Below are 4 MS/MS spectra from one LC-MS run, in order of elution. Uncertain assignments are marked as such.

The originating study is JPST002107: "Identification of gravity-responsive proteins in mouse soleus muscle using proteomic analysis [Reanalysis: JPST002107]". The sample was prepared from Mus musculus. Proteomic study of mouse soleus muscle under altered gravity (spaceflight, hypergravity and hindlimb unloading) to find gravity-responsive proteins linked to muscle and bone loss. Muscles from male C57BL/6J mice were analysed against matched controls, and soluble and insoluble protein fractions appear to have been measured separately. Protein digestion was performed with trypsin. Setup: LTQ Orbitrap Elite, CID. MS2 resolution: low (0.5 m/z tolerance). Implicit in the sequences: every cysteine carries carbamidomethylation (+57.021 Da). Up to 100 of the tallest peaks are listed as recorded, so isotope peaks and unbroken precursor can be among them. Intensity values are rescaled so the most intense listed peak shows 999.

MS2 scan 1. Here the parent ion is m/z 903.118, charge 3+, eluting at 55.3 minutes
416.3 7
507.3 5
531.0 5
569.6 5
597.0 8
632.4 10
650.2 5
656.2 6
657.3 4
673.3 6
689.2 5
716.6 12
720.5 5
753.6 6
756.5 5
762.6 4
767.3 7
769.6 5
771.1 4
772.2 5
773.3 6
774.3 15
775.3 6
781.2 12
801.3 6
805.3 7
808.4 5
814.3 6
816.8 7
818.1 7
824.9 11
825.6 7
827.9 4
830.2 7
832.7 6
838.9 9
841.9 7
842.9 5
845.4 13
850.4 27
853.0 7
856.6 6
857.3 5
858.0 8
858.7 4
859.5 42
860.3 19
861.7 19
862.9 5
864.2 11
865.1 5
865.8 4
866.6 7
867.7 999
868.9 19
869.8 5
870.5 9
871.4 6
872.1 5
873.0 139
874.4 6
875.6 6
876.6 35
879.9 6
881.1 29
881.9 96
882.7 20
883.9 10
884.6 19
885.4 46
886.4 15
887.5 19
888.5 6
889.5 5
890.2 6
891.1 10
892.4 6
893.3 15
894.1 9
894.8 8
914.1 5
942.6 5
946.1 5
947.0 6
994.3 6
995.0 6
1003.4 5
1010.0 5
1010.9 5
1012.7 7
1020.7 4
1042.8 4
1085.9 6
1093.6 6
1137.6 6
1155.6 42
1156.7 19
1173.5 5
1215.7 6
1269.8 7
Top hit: no confident match

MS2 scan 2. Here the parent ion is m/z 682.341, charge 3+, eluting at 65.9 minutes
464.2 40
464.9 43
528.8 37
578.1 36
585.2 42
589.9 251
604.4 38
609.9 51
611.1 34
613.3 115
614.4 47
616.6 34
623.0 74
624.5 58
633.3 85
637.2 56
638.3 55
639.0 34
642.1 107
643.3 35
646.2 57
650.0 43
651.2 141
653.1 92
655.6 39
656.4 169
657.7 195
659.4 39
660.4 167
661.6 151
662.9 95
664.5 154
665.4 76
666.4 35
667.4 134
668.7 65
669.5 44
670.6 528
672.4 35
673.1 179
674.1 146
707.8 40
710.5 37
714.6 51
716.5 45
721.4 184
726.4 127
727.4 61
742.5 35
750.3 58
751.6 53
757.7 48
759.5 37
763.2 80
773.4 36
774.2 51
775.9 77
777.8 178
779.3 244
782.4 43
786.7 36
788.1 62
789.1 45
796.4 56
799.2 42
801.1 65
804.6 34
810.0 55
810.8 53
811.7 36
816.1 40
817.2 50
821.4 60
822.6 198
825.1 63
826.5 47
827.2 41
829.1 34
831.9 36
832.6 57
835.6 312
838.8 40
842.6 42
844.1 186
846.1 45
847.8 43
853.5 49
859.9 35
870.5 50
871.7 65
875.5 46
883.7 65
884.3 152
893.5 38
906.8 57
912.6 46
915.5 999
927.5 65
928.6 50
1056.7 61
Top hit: no peptide assigned

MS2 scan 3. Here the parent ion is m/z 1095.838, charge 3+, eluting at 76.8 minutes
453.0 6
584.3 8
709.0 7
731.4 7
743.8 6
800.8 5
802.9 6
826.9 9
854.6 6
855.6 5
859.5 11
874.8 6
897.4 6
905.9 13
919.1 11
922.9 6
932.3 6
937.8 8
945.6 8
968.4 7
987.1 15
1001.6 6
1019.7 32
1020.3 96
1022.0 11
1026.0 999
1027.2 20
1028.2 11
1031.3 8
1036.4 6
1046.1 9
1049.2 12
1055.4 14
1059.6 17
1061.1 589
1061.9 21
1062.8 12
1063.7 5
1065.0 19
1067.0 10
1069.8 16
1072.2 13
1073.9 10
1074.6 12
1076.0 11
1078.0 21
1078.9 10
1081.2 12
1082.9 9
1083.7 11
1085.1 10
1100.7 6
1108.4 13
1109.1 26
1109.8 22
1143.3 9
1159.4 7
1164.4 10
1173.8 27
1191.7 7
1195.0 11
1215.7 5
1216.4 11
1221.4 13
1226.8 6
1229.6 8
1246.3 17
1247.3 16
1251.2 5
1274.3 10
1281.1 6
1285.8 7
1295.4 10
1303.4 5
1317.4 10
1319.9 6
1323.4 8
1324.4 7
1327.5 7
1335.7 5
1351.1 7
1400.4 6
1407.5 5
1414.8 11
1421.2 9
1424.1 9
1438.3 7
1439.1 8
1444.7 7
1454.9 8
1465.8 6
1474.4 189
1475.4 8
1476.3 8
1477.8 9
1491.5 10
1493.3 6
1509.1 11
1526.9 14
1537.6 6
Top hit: unidentified

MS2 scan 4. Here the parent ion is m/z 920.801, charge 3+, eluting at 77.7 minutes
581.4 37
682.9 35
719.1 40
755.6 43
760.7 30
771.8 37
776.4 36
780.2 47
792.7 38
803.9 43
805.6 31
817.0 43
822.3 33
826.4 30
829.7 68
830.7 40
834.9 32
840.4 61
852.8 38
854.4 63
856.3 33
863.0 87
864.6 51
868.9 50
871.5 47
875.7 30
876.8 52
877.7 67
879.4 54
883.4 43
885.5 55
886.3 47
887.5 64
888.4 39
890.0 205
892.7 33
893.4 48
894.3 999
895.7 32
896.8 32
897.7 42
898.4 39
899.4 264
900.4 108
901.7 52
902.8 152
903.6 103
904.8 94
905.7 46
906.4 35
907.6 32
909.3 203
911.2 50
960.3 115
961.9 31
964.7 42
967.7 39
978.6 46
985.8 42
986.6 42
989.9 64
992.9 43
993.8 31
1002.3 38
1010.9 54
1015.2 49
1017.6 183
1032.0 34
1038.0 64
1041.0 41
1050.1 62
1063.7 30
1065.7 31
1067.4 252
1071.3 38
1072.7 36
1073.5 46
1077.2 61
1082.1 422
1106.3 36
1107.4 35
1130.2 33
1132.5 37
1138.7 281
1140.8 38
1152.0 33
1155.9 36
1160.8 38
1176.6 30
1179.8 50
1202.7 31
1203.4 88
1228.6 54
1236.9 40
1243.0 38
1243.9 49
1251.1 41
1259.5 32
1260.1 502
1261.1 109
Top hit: LQNEIEDLM(+15.99)VDVERSN(+0.98)AAAAALDKK (0.50) / anything else (0.50)
Peak annotations: 894.3: b15(2+) | 1260.1: y23(2+) | 1082.1: y20(2+) | 1138.7: y21(2+) | 1017.6: y19(2+) | 960.3: y18(2+) | 1203.4: y22(2+)